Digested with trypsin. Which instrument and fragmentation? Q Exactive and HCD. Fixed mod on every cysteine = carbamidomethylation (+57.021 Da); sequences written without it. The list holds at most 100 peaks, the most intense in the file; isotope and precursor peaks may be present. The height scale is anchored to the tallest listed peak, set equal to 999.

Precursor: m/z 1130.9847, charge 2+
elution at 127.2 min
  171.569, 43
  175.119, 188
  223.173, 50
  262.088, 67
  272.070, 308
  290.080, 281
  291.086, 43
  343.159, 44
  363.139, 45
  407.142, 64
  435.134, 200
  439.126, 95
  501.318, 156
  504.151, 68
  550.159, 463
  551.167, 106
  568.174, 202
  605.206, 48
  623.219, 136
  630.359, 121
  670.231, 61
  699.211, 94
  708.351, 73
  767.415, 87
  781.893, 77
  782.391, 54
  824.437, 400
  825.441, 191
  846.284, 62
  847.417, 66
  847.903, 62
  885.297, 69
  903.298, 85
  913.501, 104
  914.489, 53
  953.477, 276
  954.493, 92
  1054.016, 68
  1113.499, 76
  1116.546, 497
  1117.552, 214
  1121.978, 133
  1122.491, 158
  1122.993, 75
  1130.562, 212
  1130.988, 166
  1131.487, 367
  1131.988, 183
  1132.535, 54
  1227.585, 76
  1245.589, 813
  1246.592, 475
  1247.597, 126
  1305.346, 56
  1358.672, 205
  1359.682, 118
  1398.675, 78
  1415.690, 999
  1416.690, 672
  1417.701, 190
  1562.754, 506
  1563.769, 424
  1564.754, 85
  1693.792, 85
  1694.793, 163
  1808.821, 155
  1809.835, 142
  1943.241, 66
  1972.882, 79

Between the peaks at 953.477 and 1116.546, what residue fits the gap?
The gap is 163.069, which matches tyrosine (Y), residue mass 163.063.

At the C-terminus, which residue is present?
R, arginine.

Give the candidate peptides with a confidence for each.
ECYDMFGIEYEGHENLVR
Conf.: near certain

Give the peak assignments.
| m/z | ion |
|---|---|
| 175.119 | y1+ |
| 262.088 | a2+ |
| 272.070 | b2-H2O+ |
| 290.080 | b2+ |
| 291.086 | b2+ isotope |
| 435.134 | b3-H2O+ |
| 439.126 | internal CYD |
| 501.318 | y4+ |
| 550.159 | b4-H2O+ |
| 551.167 | b4-H2O+ isotope |
| 568.174 | b4+ |
| 630.359 | y5+ |
| 699.211 | b5+ |
| 708.351 | y12++ |
| 767.415 | y6+ |
| 781.893 | y13++ |
| 782.391 | y13++ isotope |
| 824.437 | y7+ |
| 825.441 | y7+ isotope |
| 846.284 | b6+ |
| 847.417 | y14++ |
| 885.297 | b7-H2O+ |
| 903.298 | b7+ |
| 953.477 | y8+ |
| 1116.546 | y9+ |
| 1117.552 | y9+ isotope |
| 1121.978 | precursor-H2O++ |
| 1130.988 | precursor++ |
| 1131.487 | precursor++ isotope |
| 1131.988 | precursor++ 2nd isotope |
| 1227.585 | y10-H2O+ |
| 1245.589 | y10+ |
| 1246.592 | y10+ isotope |
| 1247.597 | y10+ 2nd isotope |
| 1358.672 | y11+ |
| 1359.682 | y11+ isotope |
| 1398.675 | y12-NH3+ |
| 1415.690 | y12+ |
| 1416.690 | y12+ isotope |
| 1417.701 | y12+ 2nd isotope |
| 1562.754 | y13+ |
| 1563.769 | y13+ isotope |
| 1693.792 | y14+ |
| 1694.793 | y14+ isotope |
| 1808.821 | y15+ |
| 1809.835 | y15+ isotope |

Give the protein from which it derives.
NADH-quinone oxidoreductase subunit C/D 1 (nuoC1, O66826), residues 131 to 148.

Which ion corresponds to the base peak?
The signal at m/z 1415.690 is annotated y12+: the last 12 residues (GIEYEGHENLVR), charge 1+.

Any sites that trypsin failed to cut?
Zero.